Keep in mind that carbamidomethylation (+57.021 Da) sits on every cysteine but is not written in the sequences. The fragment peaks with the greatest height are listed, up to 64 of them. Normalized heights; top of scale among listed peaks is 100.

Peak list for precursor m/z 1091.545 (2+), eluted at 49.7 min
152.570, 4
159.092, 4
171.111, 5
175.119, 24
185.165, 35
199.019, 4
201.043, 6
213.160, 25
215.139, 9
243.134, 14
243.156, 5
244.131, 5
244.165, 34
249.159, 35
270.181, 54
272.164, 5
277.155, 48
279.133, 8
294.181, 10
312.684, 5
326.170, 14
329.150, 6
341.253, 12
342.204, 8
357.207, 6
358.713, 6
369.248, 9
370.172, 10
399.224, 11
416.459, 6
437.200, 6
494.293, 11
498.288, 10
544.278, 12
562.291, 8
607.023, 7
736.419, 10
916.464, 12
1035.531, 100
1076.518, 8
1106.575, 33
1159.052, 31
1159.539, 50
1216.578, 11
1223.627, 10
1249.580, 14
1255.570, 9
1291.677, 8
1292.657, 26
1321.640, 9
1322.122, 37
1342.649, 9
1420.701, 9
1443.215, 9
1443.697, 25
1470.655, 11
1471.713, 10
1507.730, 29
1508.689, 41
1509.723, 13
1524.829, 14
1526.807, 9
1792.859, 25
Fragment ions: y2 at 294.18; y4 at 494.29; y6 at 736.42; y9 at 1035.53; y10 at 1106.58; y12 at 1291.68; y13 at 1420.70; y14 at 1507.73; y17 at 1792.86; b2 at 277.16; b5 at 562.29; b10 at 1076.52; b5-H2O at 544.28; a2 at 249.16; IGN[+0.9840]L internal at 399.22
Sequence: LYIGN[+0.9840]LSENAAPSDLESIFK
Confidence: strong
Runners-up: LYIGNLSEN[+0.9840]AAPSDLESIFK - very weak
The fragments leave the site open.
Modifications: deamidation on N5
Monoisotopic mass: 2181.0841 Da
Matched intensity: 34%
Cleavages seen: 11 of 19
Source protein: Insulin-like growth factor 2 mRNA-binding protein 3 (IGF2BP3, O00425)
Organism: Homo sapiens
Neutral mass: 2181.075 Da
Stretches of unproven order: L1-Y2, G4-N5, N9-A10, P12-D14, L15-E16, S17-I18, F19-K20

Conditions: The sample was obtained from Homo sapiens. Sample conditions: run type: fraction series; strain: Hep3B; material: cells; health: hepatocellular carcinoma; method: Q Exactive, data-dependent LC-MS/MS; fraction: fraction 9. Fragmentation technique: HCD.